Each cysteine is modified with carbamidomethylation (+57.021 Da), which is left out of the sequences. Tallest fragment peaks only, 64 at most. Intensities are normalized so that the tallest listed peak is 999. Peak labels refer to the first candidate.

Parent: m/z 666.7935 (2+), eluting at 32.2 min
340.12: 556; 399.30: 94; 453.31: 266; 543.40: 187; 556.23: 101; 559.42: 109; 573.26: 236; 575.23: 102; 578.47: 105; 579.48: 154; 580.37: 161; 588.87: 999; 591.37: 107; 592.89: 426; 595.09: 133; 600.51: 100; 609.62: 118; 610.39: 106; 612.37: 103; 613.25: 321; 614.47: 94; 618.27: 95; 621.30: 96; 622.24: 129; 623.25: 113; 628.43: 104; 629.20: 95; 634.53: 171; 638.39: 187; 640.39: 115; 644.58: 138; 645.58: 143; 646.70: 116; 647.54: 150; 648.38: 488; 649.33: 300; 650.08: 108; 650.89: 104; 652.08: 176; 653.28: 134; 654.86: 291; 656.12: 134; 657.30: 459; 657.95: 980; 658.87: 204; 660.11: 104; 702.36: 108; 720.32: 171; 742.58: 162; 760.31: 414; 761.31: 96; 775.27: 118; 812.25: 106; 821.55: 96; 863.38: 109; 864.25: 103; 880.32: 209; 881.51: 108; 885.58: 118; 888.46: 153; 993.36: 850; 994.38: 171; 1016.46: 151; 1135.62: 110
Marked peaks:
m/z 340.12: y3 +PSH
m/z 453.31: y4 +L
m/z 613.25: y5 +C
m/z 760.31: y6 +F
m/z 888.46: y7 +Q
m/z 1016.46: y8 +Q
m/z 588.87: y9 2+ +C
m/z 638.39: y10 2+ +V
m/z 573.26: b5
m/z 720.32: b6 +F
m/z 880.32: b7 +C
m/z 993.36: b8 +L
m/z 556.23: b5-NH3
m/z 702.36: b6-H2O
m/z 657.95: parent-H2O 2+
m/z 761.31: y6 M+1
m/z 881.51: b7 M+1
m/z 994.38: b8 M+1
ID: GVCQQFCLPSH
Assignment confidence: 0.99
PTMs: only the fixed ones | Calculated monoisotopic mass: 1331.5751 Da | Error: -2.0 ppm | Explained intensity: 47% | Bonds covered: 8 of 10 | Precursor neutral mass: 1331.572 Da | Specificity: one end was not made by the enzyme | Stretches of unproven order: P9-H11

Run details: Sample details: run type: standard; material: synthetic tryptic peptide pool. MS/MS on Orbitrap Fusion ETD, fragmentation by CID. MS2 resolution: low (0.5 m/z tolerance). The sample consists of synthetic peptides.